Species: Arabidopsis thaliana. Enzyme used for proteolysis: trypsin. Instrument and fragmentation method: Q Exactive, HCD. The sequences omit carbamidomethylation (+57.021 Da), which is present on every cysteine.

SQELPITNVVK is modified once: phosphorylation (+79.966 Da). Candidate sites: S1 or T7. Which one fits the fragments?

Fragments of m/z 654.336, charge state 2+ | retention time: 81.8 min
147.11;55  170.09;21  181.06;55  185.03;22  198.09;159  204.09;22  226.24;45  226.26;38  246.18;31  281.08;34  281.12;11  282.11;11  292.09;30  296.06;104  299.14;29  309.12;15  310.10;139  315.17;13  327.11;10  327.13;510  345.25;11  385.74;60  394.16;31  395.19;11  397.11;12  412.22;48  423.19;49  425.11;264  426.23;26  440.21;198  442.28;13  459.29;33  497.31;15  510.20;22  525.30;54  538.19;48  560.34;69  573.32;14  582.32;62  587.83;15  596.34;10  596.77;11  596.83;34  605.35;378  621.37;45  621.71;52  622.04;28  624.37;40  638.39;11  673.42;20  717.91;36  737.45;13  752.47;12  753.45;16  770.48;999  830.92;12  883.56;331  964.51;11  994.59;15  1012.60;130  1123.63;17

A modification at S1 accounts for b3 at 425.11, y7 at 770.48 and y8 at 883.56, whereas one at T7 does not. The site is S1: S(ph)QELPITNVVK.

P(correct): 99%
Fragment annotation:
147.11 y1 +K
246.18 y2 +V
345.25 y3 +V
459.29 y4 +N
560.34 y5 +T
673.42 y6 +I
770.48 y7 +P
385.74 y7²⁺
883.56 y8 +L
442.28 y8²⁺
1012.60 y9 +E
296.06 b2 +S(ph)Q
425.11 b3 +E
538.19 b4 +L
752.47 y7-H2O
753.45 y7-NH3
994.59 y9-H2O
1123.63 y10-NH3
198.09 b2-H3PO4
327.13 b3-H3PO4
440.21 b4-H3PO4
964.51 b9-H3PO4
397.11 a3
510.20 a4
605.35 parent-H3PO4²⁺
315.17 int. TNV
426.23 int. PITN
525.30 int. PITNV
624.37 int. PITNVV